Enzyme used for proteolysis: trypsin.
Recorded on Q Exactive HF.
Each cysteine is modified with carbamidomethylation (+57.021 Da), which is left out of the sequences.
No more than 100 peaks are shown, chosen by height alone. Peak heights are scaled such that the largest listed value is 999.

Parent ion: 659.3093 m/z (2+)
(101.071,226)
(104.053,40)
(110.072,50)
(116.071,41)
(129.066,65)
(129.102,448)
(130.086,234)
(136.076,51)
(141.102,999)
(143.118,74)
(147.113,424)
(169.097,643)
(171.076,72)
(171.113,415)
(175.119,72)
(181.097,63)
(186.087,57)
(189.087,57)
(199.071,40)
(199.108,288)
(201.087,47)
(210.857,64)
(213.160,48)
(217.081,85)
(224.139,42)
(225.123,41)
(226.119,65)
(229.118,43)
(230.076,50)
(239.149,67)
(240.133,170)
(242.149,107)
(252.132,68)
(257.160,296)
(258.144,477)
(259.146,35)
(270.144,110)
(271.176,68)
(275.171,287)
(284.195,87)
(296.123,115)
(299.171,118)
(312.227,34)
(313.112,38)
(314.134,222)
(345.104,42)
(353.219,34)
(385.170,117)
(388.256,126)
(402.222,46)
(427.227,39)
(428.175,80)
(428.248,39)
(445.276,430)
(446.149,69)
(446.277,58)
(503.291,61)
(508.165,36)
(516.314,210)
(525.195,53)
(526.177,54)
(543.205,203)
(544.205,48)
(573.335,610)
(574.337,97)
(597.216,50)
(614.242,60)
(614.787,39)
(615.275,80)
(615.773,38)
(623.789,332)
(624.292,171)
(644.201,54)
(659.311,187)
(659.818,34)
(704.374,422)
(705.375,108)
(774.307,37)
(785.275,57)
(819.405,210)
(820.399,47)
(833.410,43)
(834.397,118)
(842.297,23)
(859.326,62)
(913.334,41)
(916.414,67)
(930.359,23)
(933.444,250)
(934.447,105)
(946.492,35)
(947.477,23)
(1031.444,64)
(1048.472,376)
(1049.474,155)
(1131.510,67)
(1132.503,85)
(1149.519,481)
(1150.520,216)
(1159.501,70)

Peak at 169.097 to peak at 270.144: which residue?
They sit 101.047 apart, and that matches threonine (T) (residue mass 101.048).

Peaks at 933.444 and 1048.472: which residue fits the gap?
The residue mass of aspartate (D) is 115.027, which matches the gap of 115.028.

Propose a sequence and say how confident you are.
{"APTDNDMGAGLQK": "99%"}

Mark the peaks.
y1 147.113, y2 275.171, y3 388.256, y4 445.276, y5 516.314, y6 573.335, y7 704.374, y8 819.405, y9 933.444, y10 1048.472, y11 1149.519, y12^2 623.789, b2 169.097, b3 270.144, b4 385.170, b6 614.242, b10 930.359, y1-H2O 129.102, y1-NH3 130.086, y2-H2O 257.160, y2-NH3 258.144, y4-NH3 428.248, y9-NH3 916.414, y10-NH3 1031.444, y11-H2O 1131.510, y11-NH3 1132.503, y12-H2O^2 614.787, y12-NH3^2 615.275, b3-H2O 252.132, b6-NH3 597.216, b8-NH3 785.275, b10-NH3 913.334, a2 141.102, a3 242.149, precursor^2 659.311, int GA 129.066, int GL-CO 143.118, int GL 171.113, int PT-H2O 181.097, int GAG 186.087, int TD-CO 189.087, int TD-H2O 199.071, int PT 199.108, int TD 217.081, int DN 230.076, int PTD-H2O 296.123, int GLQ 299.171, int PTD 314.134, int DND 345.104, int PTDN 428.175, int TDND 446.149, int PTDND 543.205, imm Q 101.071, imm M 104.053, y2-NH3 13C 259.146, y4 13C 446.277, int PTDND 13C 544.205, y6 13C 574.337, y12-NH3^2 13C 615.773, y12^2 13C 624.292, precursor^2 13C 659.818, y7 13C 705.375, y9 13C 934.447, y10 13C 1049.474, y11 13C 1150.520

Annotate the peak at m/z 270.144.
For m/z 270.144, the assignment is b3: the first 3 residues (APT), charge 1+.

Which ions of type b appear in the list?
b2, b3, b4, b6 and b10.

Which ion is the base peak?
m/z 141.102 corresponds to a2, i.e. the first 2 residues (AP), charge 1+, minus CO.

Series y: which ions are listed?
y1, y2, y3, y4, y5, y6, y7, y8, y9, y10, y11 and y12.